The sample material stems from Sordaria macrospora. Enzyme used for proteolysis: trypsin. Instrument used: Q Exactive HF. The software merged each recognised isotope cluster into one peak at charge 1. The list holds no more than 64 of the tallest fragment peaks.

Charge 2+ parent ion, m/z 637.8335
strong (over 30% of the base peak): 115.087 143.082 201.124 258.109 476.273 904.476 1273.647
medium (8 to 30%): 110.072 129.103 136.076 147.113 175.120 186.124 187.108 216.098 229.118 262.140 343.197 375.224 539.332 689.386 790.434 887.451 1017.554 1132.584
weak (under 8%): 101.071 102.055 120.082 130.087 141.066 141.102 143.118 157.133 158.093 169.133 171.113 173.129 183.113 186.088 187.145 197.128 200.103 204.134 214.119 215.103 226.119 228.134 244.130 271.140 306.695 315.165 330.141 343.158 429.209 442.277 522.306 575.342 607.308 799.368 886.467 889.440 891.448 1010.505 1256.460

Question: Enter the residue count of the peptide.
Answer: 12 residues.

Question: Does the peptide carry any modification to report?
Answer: The answer is no.

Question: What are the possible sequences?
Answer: AADINTNVTLDK (0.99)

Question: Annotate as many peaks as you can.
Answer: 258.109 -> b3 | 904.476 -> y8 | 201.124 -> VT internal | 143.082 -> b2 | 115.087 -> a2 | 476.273 -> y4 | 790.434 -> y7 | 887.451 -> y8-NH3 | 129.103 -> y1-H2O | 262.140 -> y2 | 689.386 -> y6 | 147.113 -> y1 | 1132.584 -> y10 | 216.098 -> NT internal | 375.224 -> y3 | 229.118 -> DI internal | 1017.554 -> y9 | 186.124 -> NV-CO internal | 130.087 -> y1-NH3 | 575.342 -> y5 | 886.467 -> y8-H2O | 228.134 -> IN internal | 429.209 -> NTNV internal | 214.119 -> NV internal | 183.113 -> VT-H2O internal | 330.141 -> NTN internal | 315.165 -> TNV internal | 173.129 -> VT-CO internal | 244.130 -> y2-H2O